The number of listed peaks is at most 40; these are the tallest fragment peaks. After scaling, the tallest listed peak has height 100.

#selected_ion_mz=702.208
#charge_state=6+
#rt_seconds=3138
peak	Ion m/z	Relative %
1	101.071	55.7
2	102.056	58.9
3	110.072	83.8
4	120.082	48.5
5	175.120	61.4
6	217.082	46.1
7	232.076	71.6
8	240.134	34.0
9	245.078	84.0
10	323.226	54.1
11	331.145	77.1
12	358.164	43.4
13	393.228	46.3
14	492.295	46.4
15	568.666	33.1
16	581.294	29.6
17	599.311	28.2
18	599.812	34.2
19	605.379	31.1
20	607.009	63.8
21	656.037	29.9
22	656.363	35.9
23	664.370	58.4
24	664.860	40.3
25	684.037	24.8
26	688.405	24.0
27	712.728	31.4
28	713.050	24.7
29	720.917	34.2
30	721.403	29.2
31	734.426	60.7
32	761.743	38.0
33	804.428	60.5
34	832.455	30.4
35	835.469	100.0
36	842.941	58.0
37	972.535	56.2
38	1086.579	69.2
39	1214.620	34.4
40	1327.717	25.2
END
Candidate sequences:
1) [TMTpro]-AC[Carbamidomethyl]VIHGTDLK[TMTpro]DFTSEQIDEILQNHTEIVFAR | 99%
Monoisotopic mass: 4207.1869 Da
Share of listed intensity explained: 73%
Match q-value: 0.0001
Protein's organism: Mus musculus
Precursor neutral mass: 4207.204 Da
Peak assignments:
- 175.120: y1
- 393.228: y3
- 492.295: y4
- 605.379: y5
- 734.426: y6
- 835.469: y7
- 972.535: y8
- 1086.579: y9
- 1214.620: y10
- 1327.717: y11
- 664.370: y11(2+)
- 720.917: y12(2+)
- 842.941: y14(2+)
- 568.666: b10(3+)
- 607.009: b11(3+)
- 656.037: b12(3+)
- 761.743: b15(3+)
- 804.428: b16(3+)
- 599.311: y10-NH3(2+)
- 217.082: int(TD)
- 245.078: int(DE)
- 358.164: int(IDE)
- 101.071: imm(Q)
- 102.056: imm(E)
- 110.072: imm(H)
- 120.082: imm(F)
- 599.812: y10-NH3(2+) isotope

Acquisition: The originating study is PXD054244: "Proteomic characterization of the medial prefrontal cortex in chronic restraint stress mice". The biological material was derived from Mus musculus. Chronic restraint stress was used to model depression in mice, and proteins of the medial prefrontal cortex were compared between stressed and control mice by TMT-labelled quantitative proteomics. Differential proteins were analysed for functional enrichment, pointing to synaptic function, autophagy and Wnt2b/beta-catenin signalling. The sample: material: medial prefrontal cortex. Enzyme used for proteolysis: trypsin. The data come from Orbitrap Fusion Lumos.